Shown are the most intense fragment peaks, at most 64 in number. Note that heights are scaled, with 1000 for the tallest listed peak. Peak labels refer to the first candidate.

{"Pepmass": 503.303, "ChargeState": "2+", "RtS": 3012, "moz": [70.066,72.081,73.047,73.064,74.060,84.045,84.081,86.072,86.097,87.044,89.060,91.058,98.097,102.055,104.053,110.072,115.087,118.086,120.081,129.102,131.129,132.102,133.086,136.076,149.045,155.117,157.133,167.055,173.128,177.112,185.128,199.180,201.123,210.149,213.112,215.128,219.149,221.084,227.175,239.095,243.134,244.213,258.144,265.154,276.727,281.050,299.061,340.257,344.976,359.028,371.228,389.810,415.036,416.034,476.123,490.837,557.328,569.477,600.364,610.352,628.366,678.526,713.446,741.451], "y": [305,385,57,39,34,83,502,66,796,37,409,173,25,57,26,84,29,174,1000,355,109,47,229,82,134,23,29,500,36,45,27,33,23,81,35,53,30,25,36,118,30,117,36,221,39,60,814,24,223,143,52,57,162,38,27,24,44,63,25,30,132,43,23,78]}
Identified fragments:
| m/z | ion |
|---|---|
| 118.086 | y1 |
| 265.154 | y2 |
| 258.144 | b2 |
| 557.328 | b5 |
| 628.366 | b6 |
| 741.451 | b7 |
| 371.228 | b7²⁺ |
| 610.352 | b6-H2O |
| 72.081 | V immonium |
| 84.045 | E-H2O immonium |
| 84.081 | K-NH3 immonium |
| 86.097 | L/I immonium |
| 102.055 | E immonium |
| 120.081 | F immonium |
Suggested sequence: KESVIAIFV (secure)
Chemical formula: C48H80N10O13; Calculated mass: 1004.5906 Da; Intensity explained: 41%; Bonds covered: 5 of 8; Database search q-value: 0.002; Residues whose order the peaks leave open: K1-E2, S3-I5

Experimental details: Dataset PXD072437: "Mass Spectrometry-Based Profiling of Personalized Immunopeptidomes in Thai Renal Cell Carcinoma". The biological material was derived from Homo sapiens. The sample: material: kidney tumour tissue; clinical group: renal cell carcinoma; extract: HLA class I immunopeptides (W6/32 immunoprecipitation); fraction: 8. The peptides under study were measured in the absence of a protease digestion step. MS instrument: Q Exactive HF.